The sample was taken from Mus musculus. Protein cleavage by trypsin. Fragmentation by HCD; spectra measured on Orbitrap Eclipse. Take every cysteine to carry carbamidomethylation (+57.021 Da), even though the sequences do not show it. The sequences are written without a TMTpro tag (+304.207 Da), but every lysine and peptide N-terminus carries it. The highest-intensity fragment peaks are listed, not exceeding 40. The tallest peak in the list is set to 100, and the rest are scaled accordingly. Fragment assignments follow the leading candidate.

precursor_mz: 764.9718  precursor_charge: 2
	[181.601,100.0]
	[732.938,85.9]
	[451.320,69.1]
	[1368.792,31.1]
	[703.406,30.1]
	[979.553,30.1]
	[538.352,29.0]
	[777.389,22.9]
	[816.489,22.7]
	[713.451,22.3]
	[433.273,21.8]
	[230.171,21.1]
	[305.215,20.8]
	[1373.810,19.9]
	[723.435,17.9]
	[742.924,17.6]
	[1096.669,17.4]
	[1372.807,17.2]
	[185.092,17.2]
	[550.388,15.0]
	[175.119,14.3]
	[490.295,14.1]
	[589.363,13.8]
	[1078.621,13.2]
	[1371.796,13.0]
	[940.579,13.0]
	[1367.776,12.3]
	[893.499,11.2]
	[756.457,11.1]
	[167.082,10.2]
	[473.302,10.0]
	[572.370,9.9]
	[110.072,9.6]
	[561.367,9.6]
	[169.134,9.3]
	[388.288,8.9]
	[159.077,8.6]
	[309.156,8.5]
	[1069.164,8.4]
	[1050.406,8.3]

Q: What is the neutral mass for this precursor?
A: 1527.929 Da = 2 × (m/z − 1.00728).

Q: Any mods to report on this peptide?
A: Nope.

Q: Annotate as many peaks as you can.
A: 451.320 is y1 | 550.388 is y2 | 713.451 is y3 | 940.579 is y5 | 1096.669 is y7 | 433.273 is b1 | 490.295 is b2 | 589.363 is b3 | 703.406 is b4 | 816.489 is b5 | 979.553 is b6 | 1078.621 is b7 | 561.367 is a3 | 756.457 is parent-NH3²⁺ | 305.215 is cleaved tag

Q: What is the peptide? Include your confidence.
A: QGVNLYVK
Probability: 0.99

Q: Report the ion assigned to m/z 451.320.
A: Assignment for m/z 451.320: y1, i.e. the last residue (K), charge 1+.

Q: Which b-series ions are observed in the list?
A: b1, b2, b3, b4, b5, b6 and b7.

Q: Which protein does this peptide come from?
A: Polyadenylate-binding protein 1 (Pabpc1, P29341), residues 292 to 299; the same sequence is also encoded elsewhere (other genes: 1).

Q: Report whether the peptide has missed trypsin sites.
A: The peptide contains none.